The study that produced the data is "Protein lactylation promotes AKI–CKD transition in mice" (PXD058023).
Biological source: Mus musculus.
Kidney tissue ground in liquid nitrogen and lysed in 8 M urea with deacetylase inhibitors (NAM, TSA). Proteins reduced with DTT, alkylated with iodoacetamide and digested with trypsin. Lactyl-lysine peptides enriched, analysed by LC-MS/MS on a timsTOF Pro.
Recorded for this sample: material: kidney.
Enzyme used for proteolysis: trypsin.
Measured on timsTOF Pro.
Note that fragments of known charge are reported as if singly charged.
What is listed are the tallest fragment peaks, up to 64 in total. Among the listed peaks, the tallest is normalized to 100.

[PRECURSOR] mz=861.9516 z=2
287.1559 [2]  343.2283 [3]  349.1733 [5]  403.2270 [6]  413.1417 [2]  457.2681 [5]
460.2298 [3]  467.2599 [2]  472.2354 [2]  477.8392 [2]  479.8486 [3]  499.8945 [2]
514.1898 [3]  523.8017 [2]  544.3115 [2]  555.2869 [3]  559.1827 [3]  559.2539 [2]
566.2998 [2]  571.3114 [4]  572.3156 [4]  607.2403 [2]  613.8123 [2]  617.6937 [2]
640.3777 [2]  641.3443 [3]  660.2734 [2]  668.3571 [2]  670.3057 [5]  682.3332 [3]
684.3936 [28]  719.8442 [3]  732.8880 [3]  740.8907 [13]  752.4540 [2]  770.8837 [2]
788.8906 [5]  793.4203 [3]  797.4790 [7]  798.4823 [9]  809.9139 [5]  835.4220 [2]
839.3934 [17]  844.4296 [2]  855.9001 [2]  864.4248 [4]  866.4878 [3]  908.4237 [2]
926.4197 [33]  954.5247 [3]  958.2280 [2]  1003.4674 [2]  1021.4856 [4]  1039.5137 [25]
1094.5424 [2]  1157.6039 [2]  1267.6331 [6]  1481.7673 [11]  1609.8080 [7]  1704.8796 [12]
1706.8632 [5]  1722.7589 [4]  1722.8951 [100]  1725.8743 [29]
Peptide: IEK(hib)NILSSADYVER
Certainty: fairly confident, 90%
PTMs: hydroxyisobutyrylation on K3
Elemental formula: C75H123N19O27
Bonds covered: 9 of 13
Protein: Syntaxin-4 (Stx4, P70452)
Location: 241-254
Species: Mus musculus
Precursor neutral mass: 1721.889 Da
Stretches of unproven order: S8-D10, V12-R14
Annotation:
403.2270: y3
457.2681: b3
566.2998: y4
571.3114: b4
684.3936: b5
740.8907: y12^2
797.4790: b6
839.3934: y7
866.4878: b7-18
908.4237: y8-18
926.4197: y8
954.5247: b8-17
1021.4856: y9-18
1039.5137: y9
1157.6039: b10
1609.8080: y13
1722.8951: precursor